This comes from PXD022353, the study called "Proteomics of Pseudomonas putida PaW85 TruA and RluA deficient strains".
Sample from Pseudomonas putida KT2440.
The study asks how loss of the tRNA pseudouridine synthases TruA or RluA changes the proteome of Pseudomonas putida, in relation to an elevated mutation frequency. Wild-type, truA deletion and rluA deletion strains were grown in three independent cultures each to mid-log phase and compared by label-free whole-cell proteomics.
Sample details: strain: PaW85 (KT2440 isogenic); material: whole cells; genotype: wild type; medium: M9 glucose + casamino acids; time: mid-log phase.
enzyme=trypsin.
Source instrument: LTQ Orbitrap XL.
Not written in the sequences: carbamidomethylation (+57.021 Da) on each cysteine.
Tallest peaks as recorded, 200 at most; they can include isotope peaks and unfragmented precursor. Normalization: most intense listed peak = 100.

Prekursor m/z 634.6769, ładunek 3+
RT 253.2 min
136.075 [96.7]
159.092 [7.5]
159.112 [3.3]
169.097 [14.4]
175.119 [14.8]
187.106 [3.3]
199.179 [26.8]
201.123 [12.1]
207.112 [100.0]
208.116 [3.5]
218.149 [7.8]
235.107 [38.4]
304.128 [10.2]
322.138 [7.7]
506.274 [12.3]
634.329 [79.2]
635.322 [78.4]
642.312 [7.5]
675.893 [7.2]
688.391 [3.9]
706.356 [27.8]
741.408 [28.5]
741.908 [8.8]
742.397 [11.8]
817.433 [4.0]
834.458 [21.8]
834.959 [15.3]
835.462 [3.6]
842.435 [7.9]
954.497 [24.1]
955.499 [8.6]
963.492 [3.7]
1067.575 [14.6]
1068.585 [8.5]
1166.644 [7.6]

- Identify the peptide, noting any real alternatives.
  AYSVMALVLHELATNAAK - 99%

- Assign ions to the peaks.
  immonium Y (136.075) | internal SV-CO (159.112) | internal SV-H2O (169.097) | internal SV (187.106) | y2-NH3 (201.123) | a2 (207.112) | a2 13C (208.116) | y2 (218.149) | b2 (235.107) | b3-H2O (304.128) | b3 (322.138) | y13^2+ (675.893) | y7 (688.391) | y14^2+ (741.408) | y14^2+ 13C (741.908) | y8 (817.433) | y16^2+ (834.458) | y16^2+ 13C (834.959) | y16^2+ 13C2 (835.462) | y9 (954.497) | y9 13C (955.499) | y10 (1067.575) | y10 13C (1068.585) | y11 (1166.644)